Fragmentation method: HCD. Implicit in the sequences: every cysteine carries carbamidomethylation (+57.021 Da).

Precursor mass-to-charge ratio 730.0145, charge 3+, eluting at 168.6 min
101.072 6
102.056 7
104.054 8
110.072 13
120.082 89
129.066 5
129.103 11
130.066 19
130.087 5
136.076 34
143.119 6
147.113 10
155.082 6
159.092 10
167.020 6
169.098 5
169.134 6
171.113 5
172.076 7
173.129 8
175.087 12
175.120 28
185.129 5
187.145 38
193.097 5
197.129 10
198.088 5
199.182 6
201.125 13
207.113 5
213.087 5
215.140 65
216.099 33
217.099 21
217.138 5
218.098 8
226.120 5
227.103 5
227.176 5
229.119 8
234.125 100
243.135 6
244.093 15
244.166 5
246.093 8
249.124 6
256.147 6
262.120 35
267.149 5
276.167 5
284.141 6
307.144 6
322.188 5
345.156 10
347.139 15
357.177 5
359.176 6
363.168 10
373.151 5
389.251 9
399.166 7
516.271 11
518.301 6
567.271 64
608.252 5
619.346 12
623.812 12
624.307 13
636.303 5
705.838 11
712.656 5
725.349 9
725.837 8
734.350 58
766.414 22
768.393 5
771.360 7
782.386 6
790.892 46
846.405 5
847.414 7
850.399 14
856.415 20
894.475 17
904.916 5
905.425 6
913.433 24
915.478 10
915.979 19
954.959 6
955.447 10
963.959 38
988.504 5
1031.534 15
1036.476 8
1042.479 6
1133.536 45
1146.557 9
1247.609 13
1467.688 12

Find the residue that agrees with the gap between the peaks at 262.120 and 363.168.
The peaks are 101.048 apart, matching threonine (T) with residue mass 101.048.

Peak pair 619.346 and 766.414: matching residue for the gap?
Difference 147.068, in line with phenylalanine (F) (residue mass 147.068).

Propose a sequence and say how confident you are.
1) NFTNMLGYTDHQFTELTR (99%)

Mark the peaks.
y1 = 175.120, y2 = 276.167, y3 = 389.251, y4 = 518.301, y5 = 619.346, y6 = 766.414, y7 = 894.475, y8 = 1031.534, y8(2+) = 516.271, y9 = 1146.557, y10 = 1247.609, y10(2+) = 624.307, y11(2+) = 705.838, y12 = 1467.688, y12(2+) = 734.350, y13(2+) = 790.892, y14(2+) = 856.415, y15(2+) = 913.433, y16(2+) = 963.959, b2 = 262.120, b3 = 363.168, b5 = 608.252, b9 = 1042.479, y12-H2O(2+) = 725.349, y12-NH3(2+) = 725.837, y13-NH3(2+) = 782.386, y14-H2O(2+) = 847.414, y15-NH3(2+) = 904.916, y16-H2O(2+) = 954.959, y16-NH3(2+) = 955.447, b3-H2O = 345.156, a2 = 234.125, internal LG-CO = 143.119, internal LG = 171.113, internal LT-CO = 187.145, internal LT-H2O = 197.129, internal TN-H2O = 198.088, internal LT = 215.140, internal TN = 216.099, internal NM-CO = 218.098, internal EL = 243.135, internal NM = 246.093, internal FT = 249.124, internal TNM = 347.139, internal NML = 359.176, imm(Q) = 101.072, imm(E) = 102.056, imm(M) = 104.054, imm(H) = 110.072, imm(F) = 120.082, imm(Y) = 136.076, y15-NH3(2+) 13C = 905.425

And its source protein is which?
Citrate synthase, mitochondrial (CS, O75390), residues 239 to 256.

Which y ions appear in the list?
y1, y2, y3, y4, y5, y6, y7, y8, y9, y10, y11, y12, y13, y14, y15 and y16.

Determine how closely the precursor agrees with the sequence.
By calculation the m/z is 730.0091, which means an error of +7.4 ppm.

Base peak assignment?
At m/z 234.125: a2, corresponding to the first 2 residues (NF), charge 1+, minus CO.